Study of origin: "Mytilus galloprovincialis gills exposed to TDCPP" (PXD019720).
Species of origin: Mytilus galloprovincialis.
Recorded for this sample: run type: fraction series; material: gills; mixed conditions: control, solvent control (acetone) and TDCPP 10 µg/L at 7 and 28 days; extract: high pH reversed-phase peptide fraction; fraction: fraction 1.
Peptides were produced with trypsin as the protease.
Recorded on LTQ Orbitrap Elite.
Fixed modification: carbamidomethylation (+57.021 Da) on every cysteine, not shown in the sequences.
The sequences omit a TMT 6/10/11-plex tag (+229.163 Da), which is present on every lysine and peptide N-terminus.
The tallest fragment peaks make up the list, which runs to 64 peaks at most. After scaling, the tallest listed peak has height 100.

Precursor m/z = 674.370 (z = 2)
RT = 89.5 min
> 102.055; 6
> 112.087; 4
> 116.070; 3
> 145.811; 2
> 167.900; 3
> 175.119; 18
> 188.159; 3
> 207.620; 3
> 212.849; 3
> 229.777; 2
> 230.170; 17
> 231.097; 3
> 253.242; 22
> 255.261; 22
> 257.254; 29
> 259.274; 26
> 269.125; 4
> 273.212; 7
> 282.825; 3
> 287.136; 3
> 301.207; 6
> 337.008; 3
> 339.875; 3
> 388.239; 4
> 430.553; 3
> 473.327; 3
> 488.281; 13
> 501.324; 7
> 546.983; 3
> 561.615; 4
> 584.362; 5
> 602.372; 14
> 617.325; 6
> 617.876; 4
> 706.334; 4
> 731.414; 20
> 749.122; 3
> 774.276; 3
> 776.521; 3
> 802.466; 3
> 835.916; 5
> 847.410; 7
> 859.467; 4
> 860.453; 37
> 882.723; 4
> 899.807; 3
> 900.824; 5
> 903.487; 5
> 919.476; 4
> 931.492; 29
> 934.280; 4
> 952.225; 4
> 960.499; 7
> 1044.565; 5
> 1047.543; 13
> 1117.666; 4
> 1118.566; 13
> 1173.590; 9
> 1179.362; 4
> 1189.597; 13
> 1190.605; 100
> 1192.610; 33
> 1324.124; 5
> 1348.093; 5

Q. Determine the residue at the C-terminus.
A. Arginine, i.e. R.

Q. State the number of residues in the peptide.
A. Length: 10 residues.

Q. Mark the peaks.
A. 102.06 is imm(E), 112.09 is imm(R-NH3), 175.12 is y1, 230.17 is tag ion, 273.21 is a1, 287.14 is y2-NH3, 301.21 is b1, 388.24 is b2, 473.33 is a3, 488.28 is y4, 501.32 is b3, 584.36 is b4-H2O, 602.37 is b4, 617.33 is y5, 731.41 is b5, 847.41 is y7, 860.45 is b6, 931.49 is b7, 960.50 is y8, 1044.57 is b8

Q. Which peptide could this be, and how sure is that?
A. ASLTEEAIER
Certainty: 0.99

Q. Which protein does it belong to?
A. Collagen, type VI, alpha (MGAL_10B046108, A0A8B6EL31), residues 362 to 371.

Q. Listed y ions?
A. y1, y4, y5, y7 and y8.

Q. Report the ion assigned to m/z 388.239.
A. The ion b2 accounts for m/z 388.239: the first 2 residues (AS), charge 1+.

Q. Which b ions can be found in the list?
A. b1, b2, b3, b4, b5, b6, b7 and b8.